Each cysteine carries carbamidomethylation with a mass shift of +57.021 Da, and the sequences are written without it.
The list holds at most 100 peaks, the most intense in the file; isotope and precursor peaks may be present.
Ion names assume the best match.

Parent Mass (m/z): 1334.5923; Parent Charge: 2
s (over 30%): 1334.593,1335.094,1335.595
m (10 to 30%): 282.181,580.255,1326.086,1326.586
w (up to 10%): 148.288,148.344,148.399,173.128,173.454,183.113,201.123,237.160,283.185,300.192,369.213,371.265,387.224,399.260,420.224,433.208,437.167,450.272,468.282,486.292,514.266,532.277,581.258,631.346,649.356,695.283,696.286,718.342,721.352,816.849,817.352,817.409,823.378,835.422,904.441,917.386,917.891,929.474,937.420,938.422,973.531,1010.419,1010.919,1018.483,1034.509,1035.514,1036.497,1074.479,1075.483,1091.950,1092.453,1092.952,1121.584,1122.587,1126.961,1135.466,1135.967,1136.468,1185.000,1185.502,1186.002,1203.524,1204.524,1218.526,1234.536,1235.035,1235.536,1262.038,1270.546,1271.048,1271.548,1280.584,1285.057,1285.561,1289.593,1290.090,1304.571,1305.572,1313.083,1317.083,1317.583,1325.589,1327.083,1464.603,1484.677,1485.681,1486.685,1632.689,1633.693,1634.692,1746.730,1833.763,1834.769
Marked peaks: 173.128 a2, 183.113 b2-H2O, 201.123 b2, 282.181 b3-H2O, 283.185 b3-H2O M+1, 300.192 b3, 371.265 a4, 387.224 TVVS internal, 399.260 b4, 420.224 y3, 437.167 SYGE internal, 468.282 b5-H2O, 486.292 b5, 580.255 y4, 581.258 y4 M+1, 631.346 b6-H2O, 649.356 b6, 695.283 y5, 696.286 y5 M+1, 816.849 y13++, 817.352 y13++ M+1, 817.409 b8-H2O, 823.378 y6, 835.422 b8, 904.441 b9-H2O, 917.386 y15++, 917.891 y15++ M+1, 937.420 y7, 938.422 y7 M+1, 1010.419 y17++, 1010.919 y17++ M+1, 1018.483 b10-H2O, 1036.497 b10, 1074.479 y8, 1075.483 y8 M+1, 1091.950 y18++, 1092.453 y18++ M+1, 1092.952 y18++ M+2, 1126.961 y19-NH3++, 1135.466 y19++, 1135.967 y19++ M+1, 1136.468 y19++ M+2, 1185.000 y20++, 1185.502 y20++ M+1, 1186.002 y20++ M+2, 1203.524 y9, 1204.524 y9 M+1, 1234.536 y21++, 1235.035 y21++ M+1, 1235.536 y21++ M+2, 1285.057 y22++, 1285.561 y22++ M+1, 1304.571 y10, 1305.572 y10 M+1, 1325.589 p-H2O++, 1326.086 p-NH3++, 1326.586 p-NH3++ M+1, 1327.083 p-NH3++ M+2, 1334.593 p++, 1335.094 p++ M+1, 1335.595 p++ M+2, 1464.603 y11, 1632.689 y13, 1633.693 y13 M+1, 1634.692 y13 M+2, 1746.730 y14, 1833.763 y15, 1834.769 y15 M+1
Interpretation: VTVVSYGESNPACTEHNKDCWSK
Reliability: secure
Modified residues: only the fixed ones | Formula: C112H170N32O40S2 | Monoisotopic mass: 2667.1694 Da | Explained intensity: 86% | Backbone bonds with an ion: 18 of 22 | Protein: Peptidoglycan-associated lipoprotein (pal, A0AA86ALS5) | Protein's organism: Sulfurospirillum multivorans | Measured neutral mass: 2667.170 Da | Order taken from the database: G7-E8, P11-A12, W21-K23

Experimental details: Organisms in this study: Sulfurospirillum multivorans and Sulfurospirillum cavolei NBRC 109482. Conditions of this sample: material: cells; extract: crude extract, short SDS gel cleanup. The protein sample was treated with trypsin for digestion. MS instrument: Orbitrap Fusion | fragmentation: HCD.